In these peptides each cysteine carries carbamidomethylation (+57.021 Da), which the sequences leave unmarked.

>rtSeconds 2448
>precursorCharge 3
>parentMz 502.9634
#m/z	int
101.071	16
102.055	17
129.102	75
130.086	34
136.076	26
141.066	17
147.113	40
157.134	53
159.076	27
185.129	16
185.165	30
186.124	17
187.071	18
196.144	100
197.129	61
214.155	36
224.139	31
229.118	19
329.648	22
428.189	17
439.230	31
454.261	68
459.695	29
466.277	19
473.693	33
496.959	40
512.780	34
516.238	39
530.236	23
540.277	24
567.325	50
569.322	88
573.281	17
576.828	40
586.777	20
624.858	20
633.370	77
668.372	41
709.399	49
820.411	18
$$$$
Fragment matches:
147.113,y(1)
466.277,y(3)
567.325,y(4)
668.372,y(5)
576.828,y(9)++
633.370,y(10)++
129.102,y(1)-H2O
130.086,y(1)-NH3
624.858,y(10)-NH3++
224.139,b(2)-H2O
709.399,b(6)-NH3
101.071,a(1)
214.155,a(2)
496.959,parent-H2O+++
136.076,immonium Y
First choice: QLLTRNLTTYRK (99%)
Molecular formula: C66H115N21O19
Theoretical neutral mass: 1505.8678 Da
Bonds covered: 6 of 11
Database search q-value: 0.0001
Protein match: Coronin-2A (Coro2a, Q8C0P5)
Location: 115-126
Measured neutral mass: 1505.868 Da
Order taken from the database: Q1-L2, T4-L7, Y10-R11

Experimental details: This sample is of Mus musculus origin. Sample details: fraction: SAX fraction pH 11. Digestion: trypsin. The technique used to fragment the peptides was HCD.